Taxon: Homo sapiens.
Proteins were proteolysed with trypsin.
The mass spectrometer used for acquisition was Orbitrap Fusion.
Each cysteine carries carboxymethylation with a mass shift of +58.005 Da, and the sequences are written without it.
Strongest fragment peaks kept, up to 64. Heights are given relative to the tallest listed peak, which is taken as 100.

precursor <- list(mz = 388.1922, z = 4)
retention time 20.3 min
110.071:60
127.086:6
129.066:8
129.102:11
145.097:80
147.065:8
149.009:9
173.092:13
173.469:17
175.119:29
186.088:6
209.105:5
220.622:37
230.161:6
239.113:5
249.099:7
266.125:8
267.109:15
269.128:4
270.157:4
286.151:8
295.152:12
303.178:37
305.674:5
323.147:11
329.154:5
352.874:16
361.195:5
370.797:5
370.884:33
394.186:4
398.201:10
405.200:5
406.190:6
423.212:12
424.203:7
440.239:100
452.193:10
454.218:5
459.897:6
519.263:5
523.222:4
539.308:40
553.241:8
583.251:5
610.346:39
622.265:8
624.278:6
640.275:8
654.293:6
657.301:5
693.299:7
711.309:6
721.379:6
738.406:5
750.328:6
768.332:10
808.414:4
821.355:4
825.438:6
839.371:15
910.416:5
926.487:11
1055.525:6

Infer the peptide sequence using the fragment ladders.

Precursor m/z 388.1922, charge 4+, neutral mass 1548.740 Da.

Reading the y ions from the C-terminus, with water plus a proton (19.018) as the start:
y1 175.119: +156.101 = R
y2 303.178: +128.059 = Q
y3 440.239: +137.061 = H
y4 539.308: +99.069 = V
y5 610.346: +71.038 = A
y6 738.406: +128.060 = Q
y7 825.438: +87.032 = S
y8 926.487: +101.049 = T
y9 1055.525: +129.038 = E
Intact peptide (MH+) less the final y ion: 494.22 = a gap (residues unknown)

b-ion ladder, read starting at the N-terminus, from a single proton (1.007):
b2 173.092: +172.085 = tentatively A + T, order unknown
b(n) 624.278: +451.186 = a gap (residues unknown)

From b 173.092, y 1055.525 and the neutral mass: 322.14 = a gap (residues unknown)

Result: [172.085 Da][322.14 Da]ETSQAVHQR, incomplete where a mass is shown.

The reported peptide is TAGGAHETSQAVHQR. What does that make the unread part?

- TA: calculated 172.085, observed 172.085
- GGAH: calculated 322.139, observed 322.14
The whole peptide comes to 1548.739 Da, against 1548.740 measured.

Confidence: very strong, 99%
Labelled peaks: y3 440.24 | a2 145.10 | H immonium 110.07 | y4 539.31 | y5 610.35 | y3^2 220.62 | y2 303.18 | y1 175.12 | internal HE 267.11 | b2 173.09 | y3-17 423.21 | internal GGAH 323.15 | y8 926.49 | y10^3 398.20 | y2-17 286.15 | internal HQ 266.13 | internal AG 129.07 | internal HE-18 249.10 | b7 624.28 | y6-17 721.38 | y13^3 459.90 | y9 1055.53 | y7 825.44 | internal AGG 186.09 | y6-17^2 361.20 | y6 738.41 | y5^2 305.67 | b6-18^2 239.11 | y9-18^2 519.26 | internal AH 209.11 | y7-17 808.41 | b4-18 269.13 | y4^2 270.16